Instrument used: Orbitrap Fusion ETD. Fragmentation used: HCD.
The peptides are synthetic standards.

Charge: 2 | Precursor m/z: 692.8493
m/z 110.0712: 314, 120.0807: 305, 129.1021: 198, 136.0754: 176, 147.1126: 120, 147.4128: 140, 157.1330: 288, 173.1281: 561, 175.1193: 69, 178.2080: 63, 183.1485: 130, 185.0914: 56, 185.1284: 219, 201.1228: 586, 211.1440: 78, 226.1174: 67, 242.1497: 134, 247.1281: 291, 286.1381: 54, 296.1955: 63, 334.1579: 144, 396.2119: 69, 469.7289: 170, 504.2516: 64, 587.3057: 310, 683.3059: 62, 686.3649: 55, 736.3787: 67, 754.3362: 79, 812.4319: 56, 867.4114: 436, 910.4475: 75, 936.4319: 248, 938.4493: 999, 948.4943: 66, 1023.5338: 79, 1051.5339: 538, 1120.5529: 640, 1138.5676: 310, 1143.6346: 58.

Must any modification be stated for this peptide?
No.

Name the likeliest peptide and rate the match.
ALGTAAHNMAISLD, probability 0.99

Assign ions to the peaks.
110.0712 Imm-H
157.1330 a(2)
173.1281 internal IS-CO
185.1284 b(2)
201.1228 internal IS
242.1497 b(3)
247.1281 y(2)
334.1579 y(3)
469.7289 b(10)++
736.3787 b(8)
867.4114 b(9)
910.4475 a(10)
938.4493 b(10)
1023.5338 a(11)
1051.5339 b(11)
1120.5529 b(12)-H2O
1138.5676 b(12)

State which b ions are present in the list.
b2, b3, b8, b9, b10, b11 and b12.

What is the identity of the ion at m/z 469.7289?
Ion: b(10)++. m/z: 469.7289. Corresponds to the first 10 residues (ALGTAAHNMA), charge 2+.

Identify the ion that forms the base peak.
The ion b(10) accounts for m/z 938.4493: the first 10 residues (ALGTAAHNMA), charge 1+.